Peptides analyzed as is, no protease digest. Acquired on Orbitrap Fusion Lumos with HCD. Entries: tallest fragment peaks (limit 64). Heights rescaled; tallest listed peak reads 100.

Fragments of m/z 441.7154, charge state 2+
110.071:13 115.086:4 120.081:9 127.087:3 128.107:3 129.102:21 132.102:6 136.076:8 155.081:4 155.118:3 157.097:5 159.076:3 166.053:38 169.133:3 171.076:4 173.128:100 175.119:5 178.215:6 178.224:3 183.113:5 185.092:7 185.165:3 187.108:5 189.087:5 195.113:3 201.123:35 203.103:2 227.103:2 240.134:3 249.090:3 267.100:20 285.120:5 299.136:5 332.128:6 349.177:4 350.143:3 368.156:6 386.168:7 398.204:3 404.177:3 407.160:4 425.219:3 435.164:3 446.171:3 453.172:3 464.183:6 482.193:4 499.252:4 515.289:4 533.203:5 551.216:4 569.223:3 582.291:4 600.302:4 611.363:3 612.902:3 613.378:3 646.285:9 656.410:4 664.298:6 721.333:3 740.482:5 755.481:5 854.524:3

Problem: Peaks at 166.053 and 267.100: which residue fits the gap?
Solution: Gap of 101.047 observed, consistent with residue mass 101.048 for threonine (T).

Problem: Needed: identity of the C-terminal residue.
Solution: It is methionine (M).

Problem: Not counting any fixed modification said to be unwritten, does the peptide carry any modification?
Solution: Yes - oxidation on M9.

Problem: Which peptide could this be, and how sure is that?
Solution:
* TVLSGGTTM(ox) (99%)

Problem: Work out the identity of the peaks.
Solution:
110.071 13 n/a
115.086 4 n/a
120.081 9 n/a
127.087 3 n/a
128.107 3 n/a
129.102 21 n/a
132.102 6 n/a
136.076 8 n/a
155.081 4 n/a
155.118 3 n/a
157.097 5 n/a
159.076 3 int. GT
166.053 38 y1
169.133 3 n/a
171.076 4 n/a
173.128 100 a2
175.119 5 n/a
178.215 6 n/a
178.224 3 n/a
183.113 5 b2-H2O
185.092 7 n/a
185.165 3 n/a
187.108 5 n/a
189.087 5 n/a
195.113 3 n/a
201.123 35 b2
203.103 2 y2-CH4SO
227.103 2 n/a
240.134 3 n/a
249.090 3 y2-H2O
267.100 20 y2
285.120 5 n/a
299.136 5 n/a
332.128 6 n/a
349.177 4 n/a
350.143 3 n/a
368.156 6 n/a
386.168 7 n/a
398.204 3 n/a
404.177 3 n/a
407.160 4 y4-H2O
425.219 3 n/a
435.164 3 n/a
446.171 3 n/a
453.172 3 n/a
464.183 6 y5-H2O
482.193 4 y5
499.252 4 n/a
515.289 4 n/a
533.203 5 n/a
551.216 4 y6-H2O
569.223 3 y6
582.291 4 n/a
600.302 4 n/a
611.363 3 n/a
612.902 3 n/a
613.378 3 n/a
646.285 9 n/a
656.410 4 n/a
664.298 6 y7-H2O
721.333 3 n/a
740.482 5 n/a
755.481 5 n/a
854.524 3 n/a

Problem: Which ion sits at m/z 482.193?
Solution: For m/z 482.193, the assignment is y5: the last 5 residues (GGTTM), charge 1+.

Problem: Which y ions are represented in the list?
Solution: y1, y2, y5 and y6.

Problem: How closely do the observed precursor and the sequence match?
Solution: The calculated m/z equals 441.7155; accordingly, the error equals -0.2 ppm.